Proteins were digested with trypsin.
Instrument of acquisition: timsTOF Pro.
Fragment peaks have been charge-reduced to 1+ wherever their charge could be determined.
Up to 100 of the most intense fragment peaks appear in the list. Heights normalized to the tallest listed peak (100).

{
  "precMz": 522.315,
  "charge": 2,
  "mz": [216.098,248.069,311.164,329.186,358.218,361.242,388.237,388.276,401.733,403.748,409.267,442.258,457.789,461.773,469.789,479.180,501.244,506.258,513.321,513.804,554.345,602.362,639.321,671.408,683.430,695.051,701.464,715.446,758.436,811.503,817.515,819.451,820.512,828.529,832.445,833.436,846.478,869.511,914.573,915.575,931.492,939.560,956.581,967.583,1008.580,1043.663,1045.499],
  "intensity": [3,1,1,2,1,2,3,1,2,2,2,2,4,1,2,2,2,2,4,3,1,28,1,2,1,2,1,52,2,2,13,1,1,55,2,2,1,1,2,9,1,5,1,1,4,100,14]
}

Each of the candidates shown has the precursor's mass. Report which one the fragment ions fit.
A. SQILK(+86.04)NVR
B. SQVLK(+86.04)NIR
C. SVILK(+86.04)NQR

A fits best. Matches (b and y ions) = 9 for A, 4 for B and 2 for C.

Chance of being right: 0.90
Peak assignments:
388.237 → y3
602.362 → y4
715.446 → y5
828.529 → y6
956.581 → y7
216.098 → b2
329.186 → b3
442.258 → b4
869.511 → b7
811.503 → y6-NH3
939.560 → y7-NH3
513.804 → prec-NH3++